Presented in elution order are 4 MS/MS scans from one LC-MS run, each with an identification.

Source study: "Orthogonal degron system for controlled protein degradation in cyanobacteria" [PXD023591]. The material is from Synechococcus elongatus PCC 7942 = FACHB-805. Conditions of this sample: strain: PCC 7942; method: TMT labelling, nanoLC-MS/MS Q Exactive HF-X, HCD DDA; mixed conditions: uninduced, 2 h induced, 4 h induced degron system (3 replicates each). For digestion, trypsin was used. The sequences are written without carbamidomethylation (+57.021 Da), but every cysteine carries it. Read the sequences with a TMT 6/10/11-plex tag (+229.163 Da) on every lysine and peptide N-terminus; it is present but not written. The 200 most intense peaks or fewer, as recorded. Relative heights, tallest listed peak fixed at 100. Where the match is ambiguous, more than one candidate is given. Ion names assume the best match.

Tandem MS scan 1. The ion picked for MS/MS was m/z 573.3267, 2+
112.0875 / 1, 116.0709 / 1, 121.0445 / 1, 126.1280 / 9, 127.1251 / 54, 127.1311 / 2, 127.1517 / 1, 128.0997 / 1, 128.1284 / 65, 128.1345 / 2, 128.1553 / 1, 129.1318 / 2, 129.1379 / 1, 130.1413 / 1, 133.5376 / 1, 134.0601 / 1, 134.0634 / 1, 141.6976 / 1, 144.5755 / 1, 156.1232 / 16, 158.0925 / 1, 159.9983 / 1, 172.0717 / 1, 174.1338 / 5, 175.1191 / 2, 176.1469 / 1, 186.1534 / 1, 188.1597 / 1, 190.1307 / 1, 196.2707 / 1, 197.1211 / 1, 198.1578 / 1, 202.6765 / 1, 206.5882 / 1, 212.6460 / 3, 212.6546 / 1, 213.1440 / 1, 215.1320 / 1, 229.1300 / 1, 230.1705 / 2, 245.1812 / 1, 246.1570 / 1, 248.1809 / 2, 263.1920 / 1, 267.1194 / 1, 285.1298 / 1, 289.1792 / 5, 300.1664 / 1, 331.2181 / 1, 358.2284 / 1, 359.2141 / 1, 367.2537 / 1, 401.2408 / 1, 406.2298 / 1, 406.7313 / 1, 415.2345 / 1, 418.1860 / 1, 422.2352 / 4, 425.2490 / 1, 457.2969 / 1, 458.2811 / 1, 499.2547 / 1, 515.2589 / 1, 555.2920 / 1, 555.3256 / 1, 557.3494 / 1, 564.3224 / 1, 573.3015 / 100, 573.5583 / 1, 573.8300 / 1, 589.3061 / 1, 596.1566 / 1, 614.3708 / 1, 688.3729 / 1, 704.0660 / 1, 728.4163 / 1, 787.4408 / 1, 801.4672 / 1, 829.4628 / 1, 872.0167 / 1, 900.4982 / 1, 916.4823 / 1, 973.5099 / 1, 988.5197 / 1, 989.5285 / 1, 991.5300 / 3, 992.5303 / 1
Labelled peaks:
- 112.0875: imm R-NH3
- 126.1280: reporter ion
- 127.1251: reporter ion
- 127.1311: reporter ion
- 128.1284: reporter ion
- 128.1345: reporter ion
- 129.1318: reporter ion
- 129.1379: reporter ion
- 130.1413: reporter ion
- 158.0925: y1-NH3
- 175.1191: y1
- 229.1300: y2-NH3
- 230.1705: cleaved tag
- 246.1570: y2
- 300.1664: y3-NH3
- 331.2181: a1
- 359.2141: b1
- 458.2811: b2
- 515.2589: y5-NH3
- 557.3494: b3
- 564.3224: parent-H2O++
- 589.3061: y6
- 614.3708: b4
- 688.3729: y7
- 728.4163: b5
- 787.4408: y8
- 801.4672: a6
- 829.4628: b6
- 900.4982: b7
Peptide call: EVVGNTAAR
Posterior probability: 0.99
Elemental formula: C45[13C]4H85N14[15N]O16; Share of listed intensity explained: 49%; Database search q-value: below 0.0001; Order taken from the database: none

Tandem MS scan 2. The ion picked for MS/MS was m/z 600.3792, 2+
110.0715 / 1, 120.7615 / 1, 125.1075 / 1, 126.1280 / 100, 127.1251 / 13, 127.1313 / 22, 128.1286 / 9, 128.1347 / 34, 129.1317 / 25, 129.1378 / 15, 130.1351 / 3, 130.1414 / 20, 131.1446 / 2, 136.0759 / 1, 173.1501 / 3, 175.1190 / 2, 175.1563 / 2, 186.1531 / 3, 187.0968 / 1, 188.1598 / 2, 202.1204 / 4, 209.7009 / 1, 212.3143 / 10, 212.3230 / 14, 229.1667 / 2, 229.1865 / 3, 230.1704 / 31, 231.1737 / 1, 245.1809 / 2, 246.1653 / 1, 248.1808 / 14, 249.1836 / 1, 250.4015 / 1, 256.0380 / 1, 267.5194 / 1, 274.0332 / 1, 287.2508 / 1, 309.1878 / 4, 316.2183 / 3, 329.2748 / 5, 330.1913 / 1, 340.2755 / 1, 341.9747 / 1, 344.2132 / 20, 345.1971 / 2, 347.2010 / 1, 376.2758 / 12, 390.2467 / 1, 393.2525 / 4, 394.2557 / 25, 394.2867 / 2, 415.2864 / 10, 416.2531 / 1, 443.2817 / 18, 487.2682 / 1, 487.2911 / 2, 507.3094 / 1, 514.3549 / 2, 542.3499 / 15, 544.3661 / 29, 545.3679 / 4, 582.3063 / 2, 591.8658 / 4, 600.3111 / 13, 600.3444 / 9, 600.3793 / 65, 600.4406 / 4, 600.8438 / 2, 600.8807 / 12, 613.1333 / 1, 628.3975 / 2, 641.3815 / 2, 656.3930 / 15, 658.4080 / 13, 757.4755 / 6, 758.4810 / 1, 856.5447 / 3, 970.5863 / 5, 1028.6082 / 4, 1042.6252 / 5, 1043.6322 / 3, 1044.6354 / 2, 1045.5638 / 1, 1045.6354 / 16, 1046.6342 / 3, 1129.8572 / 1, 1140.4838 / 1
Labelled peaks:
- 126.1280: reporter ion
- 127.1251: reporter ion
- 127.1313: reporter ion
- 128.1286: reporter ion
- 128.1347: reporter ion
- 129.1317: reporter ion
- 129.1378: reporter ion
- 130.1351: reporter ion
- 130.1414: reporter ion
- 131.1446: reporter ion
- 230.1704: cleaved tag
- 231.1737: cleaved tag isotope
- 316.2183: a1
- 344.2132: b1
- 376.2758: y1
- 415.2864: a2
- 443.2817: b2
- 514.3549: a3
- 542.3499: b3
- 544.3661: y3
- 545.3679: y3 isotope
- 591.8658: parent-NH3++
- 600.3793: parent++
- 600.8807: parent++ isotope
- 628.3975: a4
- 641.3815: y4-NH3
- 656.3930: b4
- 658.4080: y4
- 757.4755: y5
- 758.4810: y5 isotope
- 856.5447: y6
Peptide call: NVVNPAK
Posterior probability: 0.99
Elemental formula: C48[13C]8H96N12[15N]2O14; Share of listed intensity explained: 72%; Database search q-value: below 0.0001; Order taken from the database: P5-A6

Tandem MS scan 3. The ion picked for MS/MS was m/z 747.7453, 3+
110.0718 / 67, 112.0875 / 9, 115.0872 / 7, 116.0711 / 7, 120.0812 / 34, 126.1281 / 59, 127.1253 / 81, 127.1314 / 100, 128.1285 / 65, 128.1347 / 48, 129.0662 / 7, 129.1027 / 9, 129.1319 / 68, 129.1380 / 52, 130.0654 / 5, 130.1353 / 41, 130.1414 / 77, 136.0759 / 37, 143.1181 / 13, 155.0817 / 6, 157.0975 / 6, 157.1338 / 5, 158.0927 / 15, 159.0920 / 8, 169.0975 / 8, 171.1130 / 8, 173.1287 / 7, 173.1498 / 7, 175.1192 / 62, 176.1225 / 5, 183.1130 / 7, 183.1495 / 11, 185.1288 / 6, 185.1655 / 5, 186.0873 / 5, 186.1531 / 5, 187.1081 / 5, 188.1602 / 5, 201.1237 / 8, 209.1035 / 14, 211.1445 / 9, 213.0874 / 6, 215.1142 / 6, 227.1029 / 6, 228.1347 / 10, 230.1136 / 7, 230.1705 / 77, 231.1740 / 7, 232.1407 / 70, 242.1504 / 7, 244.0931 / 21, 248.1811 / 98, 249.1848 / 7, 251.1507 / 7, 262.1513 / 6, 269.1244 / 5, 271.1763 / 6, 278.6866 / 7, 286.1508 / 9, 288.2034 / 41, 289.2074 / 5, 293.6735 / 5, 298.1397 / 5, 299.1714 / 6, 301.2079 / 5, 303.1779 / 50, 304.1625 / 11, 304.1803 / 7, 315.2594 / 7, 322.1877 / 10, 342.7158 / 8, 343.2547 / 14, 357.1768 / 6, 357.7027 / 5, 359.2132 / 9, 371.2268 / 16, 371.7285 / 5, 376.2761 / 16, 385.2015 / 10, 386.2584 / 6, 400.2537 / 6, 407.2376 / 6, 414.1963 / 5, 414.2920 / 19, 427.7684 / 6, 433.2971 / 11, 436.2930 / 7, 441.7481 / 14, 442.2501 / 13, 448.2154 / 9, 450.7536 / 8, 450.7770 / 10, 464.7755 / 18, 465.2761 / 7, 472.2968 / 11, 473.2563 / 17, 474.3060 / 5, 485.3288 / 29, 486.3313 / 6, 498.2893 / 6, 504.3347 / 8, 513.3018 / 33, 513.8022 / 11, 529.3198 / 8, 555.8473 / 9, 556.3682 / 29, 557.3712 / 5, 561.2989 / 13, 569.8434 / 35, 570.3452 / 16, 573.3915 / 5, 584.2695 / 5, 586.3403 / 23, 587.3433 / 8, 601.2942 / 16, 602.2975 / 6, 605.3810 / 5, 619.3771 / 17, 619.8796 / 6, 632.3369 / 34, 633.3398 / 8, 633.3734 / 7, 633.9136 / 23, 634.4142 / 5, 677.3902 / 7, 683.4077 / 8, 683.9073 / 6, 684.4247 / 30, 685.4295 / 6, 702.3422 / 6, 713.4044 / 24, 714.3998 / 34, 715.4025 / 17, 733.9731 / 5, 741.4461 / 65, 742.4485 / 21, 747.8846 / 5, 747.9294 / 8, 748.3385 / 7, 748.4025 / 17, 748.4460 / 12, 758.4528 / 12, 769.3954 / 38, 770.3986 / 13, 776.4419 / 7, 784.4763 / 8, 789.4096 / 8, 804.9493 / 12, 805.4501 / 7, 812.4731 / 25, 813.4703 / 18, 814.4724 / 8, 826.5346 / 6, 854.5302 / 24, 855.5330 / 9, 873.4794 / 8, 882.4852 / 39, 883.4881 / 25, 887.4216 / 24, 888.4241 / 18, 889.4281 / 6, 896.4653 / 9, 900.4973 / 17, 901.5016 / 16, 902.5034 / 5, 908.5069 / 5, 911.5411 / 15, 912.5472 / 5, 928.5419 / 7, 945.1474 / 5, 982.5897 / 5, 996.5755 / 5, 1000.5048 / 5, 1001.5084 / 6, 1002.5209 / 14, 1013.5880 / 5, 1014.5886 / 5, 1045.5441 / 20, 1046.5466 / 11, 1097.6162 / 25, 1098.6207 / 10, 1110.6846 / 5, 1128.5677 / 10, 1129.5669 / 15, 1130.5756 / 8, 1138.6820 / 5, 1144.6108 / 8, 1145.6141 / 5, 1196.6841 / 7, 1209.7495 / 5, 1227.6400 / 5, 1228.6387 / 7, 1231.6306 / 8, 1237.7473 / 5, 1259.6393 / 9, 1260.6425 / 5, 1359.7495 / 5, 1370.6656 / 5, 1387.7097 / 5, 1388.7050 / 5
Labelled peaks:
- 110.0718: imm H
- 112.0875: imm R-NH3
- 126.1281: reporter ion
- 127.1253: reporter ion
- 127.1314: reporter ion
- 128.1285: reporter ion
- 128.1347: reporter ion
- 129.1319: reporter ion
- 129.1380: reporter ion
- 130.1353: reporter ion
- 130.1414: reporter ion
- 136.0759: imm Y
- 158.0927: y1-NH3
- 175.1192: y1
- 176.1225: y1 isotope
- 215.1142: y2-NH3
- 230.1705: cleaved tag
- 231.1740: cleaved tag isotope
- 232.1407: y2
- 299.1714: internal-QGI
- 315.2594: a1
- 322.1877: internal-IHA
- 343.2547: b1
- 357.1768: internal-IQD
- 385.2015: y7++
- 414.1963: internal-GIQD
- 414.2920: b2
- 441.7481: y8++
- 442.2501: y8++ isotope
- 448.2154: y4
- 485.3288: b3
- 486.3313: b3 isotope
- 556.3682: b4
- 557.3712: b4 isotope
- 561.2989: y5
- 632.3369: y6
- 633.3398: y6 isotope
- 684.4247: b5
- 685.4295: b5 isotope
- 741.4461: b6
- 742.4485: b6 isotope
- 769.3954: y7
- 770.3986: y7 isotope
- 826.5346: a7
- 854.5302: b7
- 855.5330: b7 isotope
- 882.4852: y8
- 883.4881: y8 isotope
- 982.5897: b8
- 1045.5441: y9
- 1046.5466: y9 isotope
- 1097.6162: b9
- 1098.6207: b9 isotope
- 1144.6108: y10
- 1145.6141: y10 isotope
- 1196.6841: b10
- 1259.6393: y11
- 1260.6425: y11 isotope
- 1359.7495: b11
- 1370.6656: y12-NH3
- 1387.7097: y12
- 1388.7050: y12 isotope
Peptide call: LAAAQGIQDVYIHAITDGR
Posterior probability: 0.99
Elemental formula: C96[13C]4H162N27[15N]O30; Share of listed intensity explained: 52%; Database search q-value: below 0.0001; Order taken from the database: T16-D17

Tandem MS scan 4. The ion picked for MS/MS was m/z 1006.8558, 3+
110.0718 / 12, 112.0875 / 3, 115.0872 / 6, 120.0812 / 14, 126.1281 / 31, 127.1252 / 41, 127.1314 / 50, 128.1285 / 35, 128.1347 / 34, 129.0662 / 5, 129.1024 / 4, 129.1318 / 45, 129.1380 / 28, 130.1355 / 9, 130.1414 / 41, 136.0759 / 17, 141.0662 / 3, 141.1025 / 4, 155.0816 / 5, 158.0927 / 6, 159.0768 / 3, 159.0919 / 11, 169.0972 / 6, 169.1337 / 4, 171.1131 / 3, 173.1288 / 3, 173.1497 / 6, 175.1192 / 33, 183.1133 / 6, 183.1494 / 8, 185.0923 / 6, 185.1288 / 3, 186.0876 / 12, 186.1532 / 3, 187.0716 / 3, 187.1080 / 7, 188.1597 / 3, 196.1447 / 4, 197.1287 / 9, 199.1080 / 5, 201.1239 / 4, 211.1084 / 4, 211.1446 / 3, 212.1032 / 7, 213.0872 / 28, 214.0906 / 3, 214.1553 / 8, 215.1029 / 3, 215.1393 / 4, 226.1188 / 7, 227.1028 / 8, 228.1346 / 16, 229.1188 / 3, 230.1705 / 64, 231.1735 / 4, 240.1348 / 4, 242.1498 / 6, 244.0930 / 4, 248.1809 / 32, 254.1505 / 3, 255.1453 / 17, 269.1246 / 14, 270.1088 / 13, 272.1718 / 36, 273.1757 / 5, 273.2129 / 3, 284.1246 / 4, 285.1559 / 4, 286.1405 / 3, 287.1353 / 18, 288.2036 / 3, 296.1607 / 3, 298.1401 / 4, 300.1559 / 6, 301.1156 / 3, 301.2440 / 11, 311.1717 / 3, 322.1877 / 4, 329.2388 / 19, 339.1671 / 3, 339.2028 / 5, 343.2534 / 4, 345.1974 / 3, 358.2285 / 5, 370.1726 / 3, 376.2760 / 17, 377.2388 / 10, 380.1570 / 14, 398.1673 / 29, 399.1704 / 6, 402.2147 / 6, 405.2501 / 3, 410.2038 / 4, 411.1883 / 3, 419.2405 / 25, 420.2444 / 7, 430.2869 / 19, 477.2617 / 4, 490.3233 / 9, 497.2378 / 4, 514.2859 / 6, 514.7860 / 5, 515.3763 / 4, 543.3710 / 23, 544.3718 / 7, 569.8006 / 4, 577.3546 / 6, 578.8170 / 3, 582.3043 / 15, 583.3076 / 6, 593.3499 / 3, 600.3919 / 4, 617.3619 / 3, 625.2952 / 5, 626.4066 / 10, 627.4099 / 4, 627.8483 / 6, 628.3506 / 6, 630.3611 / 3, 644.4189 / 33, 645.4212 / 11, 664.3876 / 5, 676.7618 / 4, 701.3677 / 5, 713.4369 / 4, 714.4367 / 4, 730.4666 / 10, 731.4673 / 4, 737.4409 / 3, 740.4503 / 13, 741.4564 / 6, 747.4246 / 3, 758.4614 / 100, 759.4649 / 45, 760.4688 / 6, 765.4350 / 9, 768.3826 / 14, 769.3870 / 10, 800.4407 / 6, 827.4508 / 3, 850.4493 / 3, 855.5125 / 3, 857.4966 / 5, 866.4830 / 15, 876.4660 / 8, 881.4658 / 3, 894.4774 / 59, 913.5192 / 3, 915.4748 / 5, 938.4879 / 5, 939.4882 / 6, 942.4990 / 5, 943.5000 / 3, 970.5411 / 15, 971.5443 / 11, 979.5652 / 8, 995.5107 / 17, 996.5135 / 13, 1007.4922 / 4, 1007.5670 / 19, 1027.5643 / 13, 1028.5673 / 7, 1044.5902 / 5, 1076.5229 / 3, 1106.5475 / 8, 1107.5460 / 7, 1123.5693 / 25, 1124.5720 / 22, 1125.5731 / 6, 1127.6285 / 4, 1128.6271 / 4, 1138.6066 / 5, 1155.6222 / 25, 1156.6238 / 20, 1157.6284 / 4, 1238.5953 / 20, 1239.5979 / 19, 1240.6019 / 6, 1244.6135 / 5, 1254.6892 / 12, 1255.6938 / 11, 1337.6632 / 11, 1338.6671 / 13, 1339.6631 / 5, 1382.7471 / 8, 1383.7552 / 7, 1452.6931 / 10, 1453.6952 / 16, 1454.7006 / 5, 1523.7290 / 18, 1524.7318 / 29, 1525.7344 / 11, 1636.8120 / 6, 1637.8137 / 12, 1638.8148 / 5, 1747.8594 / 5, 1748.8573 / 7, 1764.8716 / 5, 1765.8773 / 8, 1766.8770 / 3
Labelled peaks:
- 112.0875: imm R-NH3
- 120.0812: imm F
- 126.1281: reporter ion
- 127.1252: reporter ion
- 127.1314: reporter ion
- 128.1285: reporter ion
- 128.1347: reporter ion
- 129.1318: reporter ion
- 129.1380: reporter ion
- 130.1355: reporter ion
- 130.1414: reporter ion
- 136.0759: imm Y
- 158.0927: y1-NH3
- 159.0768: internal-AD-CO
- 159.0919: imm W
- 171.1131: internal-GL
- 175.1192: y1
- 185.0923: internal-PD-CO
- 185.1288: internal-IA
- 186.0876: internal-GQ
- 187.0716: internal-AD
- 187.1080: internal-DV-CO
- 197.1287: internal-TL-H2O
- 212.1032: internal-NP
- 213.0872: internal-PD
- 214.0906: internal-PD isotope
- 214.1553: internal-QI-CO
- 215.1029: internal-DV
- 215.1393: internal-TL
- 228.1346: internal-QV
- 230.1705: cleaved tag
- 231.1735: cleaved tag isotope
- 242.1498: internal-QI
- 244.0930: internal-DQ
- 255.1453: y2-NH3
- 270.1088: internal-PDG
- 272.1718: y2
- 273.1757: y2 isotope
- 285.1559: internal-GQV
- 286.1405: internal-ADV
- 300.1559: internal-IAD
- 301.1156: internal-DGQ
- 301.2440: a1
- 329.2388: b1
- 398.1673: internal-PDGQ
- 399.1704: internal-PDGQ isotope
- 402.2147: y3-NH3
- 419.2405: y3
- 420.2444: y3 isotope
- 430.2869: b2
- 497.2378: internal-PDGQV
- 515.3763: a3
- 543.3710: b3
- 544.3718: b3 isotope
- 582.3043: y4
- 583.3076: y4 isotope
- 625.2952: internal-PDGQVQ
- 626.4066: b4-H2O
- 627.4099: b4-H2O isotope
- 644.4189: b4
- 645.4212: b4 isotope
- 730.4666: a5
- 731.4673: a5 isotope
- 740.4503: b5-H2O
- 741.4564: b5-H2O isotope
- 758.4614: b5
- 759.4649: b5 isotope
- 760.4688: b5 2nd isotope
- 768.3826: y5
- 769.3870: y5 isotope
- 855.5125: b6
- 881.4658: y6
- 938.4879: y7
- 970.5411: b7
- 971.5443: b7 isotope
- 995.5107: y8
- 996.5135: y8 isotope
- 1027.5643: b8
- 1028.5673: b8 isotope
- 1106.5475: y9-NH3
- 1107.5460: y9-NH3 isotope
- 1123.5693: y9
- 1124.5720: y9 isotope
- 1125.5731: y9 2nd isotope
- 1127.6285: a9
- 1128.6271: a9 isotope
- 1155.6222: b9
- 1156.6238: b9 isotope
- 1157.6284: b9 2nd isotope
- 1238.5953: y10
- 1239.5979: y10 isotope
- 1240.6019: y10 2nd isotope
- 1254.6892: b10
- 1255.6938: b10 isotope
- 1337.6632: y11
- 1338.6671: y11 isotope
- 1339.6631: y11 2nd isotope
- 1382.7471: b11
- 1383.7552: b11 isotope
- 1452.6931: y12
- 1453.6952: y12 isotope
- 1454.7006: y12 2nd isotope
- 1523.7290: y13
- 1524.7318: y13 isotope
- 1525.7344: y13 2nd isotope
- 1636.8120: y14
- 1637.8137: y14 isotope
- 1638.8148: y14 2nd isotope
- 1747.8594: y15-NH3
- 1748.8573: y15-NH3 isotope
- 1764.8716: y15
- 1765.8773: y15 isotope
- 1766.8770: y15 2nd isotope
Peptide call: VTLTNPDGQVQIADVDQGGLWYFPR
Posterior probability: 0.99
Elemental formula: C134[13C]4H209N34[15N]O41; Share of listed intensity explained: 74%; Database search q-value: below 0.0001; Order taken from the database: none